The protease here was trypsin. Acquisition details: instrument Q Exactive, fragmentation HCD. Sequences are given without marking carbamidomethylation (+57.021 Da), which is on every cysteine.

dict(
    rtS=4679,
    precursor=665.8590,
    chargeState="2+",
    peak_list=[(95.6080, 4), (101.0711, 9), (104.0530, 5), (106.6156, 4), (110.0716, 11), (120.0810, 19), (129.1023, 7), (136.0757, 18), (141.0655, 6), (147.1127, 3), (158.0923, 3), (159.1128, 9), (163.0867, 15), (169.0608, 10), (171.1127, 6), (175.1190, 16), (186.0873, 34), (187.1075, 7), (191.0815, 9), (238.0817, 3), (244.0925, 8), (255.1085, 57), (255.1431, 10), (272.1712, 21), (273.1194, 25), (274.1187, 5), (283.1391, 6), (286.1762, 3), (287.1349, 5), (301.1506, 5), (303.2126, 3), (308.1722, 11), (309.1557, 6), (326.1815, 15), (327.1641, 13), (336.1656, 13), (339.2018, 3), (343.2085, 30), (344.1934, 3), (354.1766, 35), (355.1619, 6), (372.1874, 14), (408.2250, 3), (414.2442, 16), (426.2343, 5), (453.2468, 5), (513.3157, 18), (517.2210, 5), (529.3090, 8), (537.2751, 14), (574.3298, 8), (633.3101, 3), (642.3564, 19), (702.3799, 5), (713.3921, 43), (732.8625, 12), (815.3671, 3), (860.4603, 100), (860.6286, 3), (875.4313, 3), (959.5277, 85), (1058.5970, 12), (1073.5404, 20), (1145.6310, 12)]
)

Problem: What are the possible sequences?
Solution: {"ANSVVFAEVAAPR": "99%"}

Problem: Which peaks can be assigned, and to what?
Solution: 120.0810 is immonium F, 158.0923 is a2, 159.1128 is internal SV-CO, 169.0608 is b2-NH3, 171.1127 is internal VA, 175.1190 is y1, 186.0873 is b2, 187.1075 is internal SV, 255.1085 is b3-H2O, 255.1431 is y2-NH3, 272.1712 is y2, 273.1194 is b3, 283.1391 is internal NSV-H2O, 286.1762 is internal SVV, 301.1506 is internal NSV, 326.1815 is y3-NH3, 339.2018 is internal VAAP, 343.2085 is y3, 344.1934 is a4, 354.1766 is b4-H2O, 355.1619 is b4-NH3, 372.1874 is b4, 414.2442 is y4, 453.2468 is b5-H2O, 513.3157 is y5, 642.3564 is y6, 713.3921 is y7, 860.4603 is y8, 959.5277 is y9, 1058.5970 is y10, 1145.6310 is y11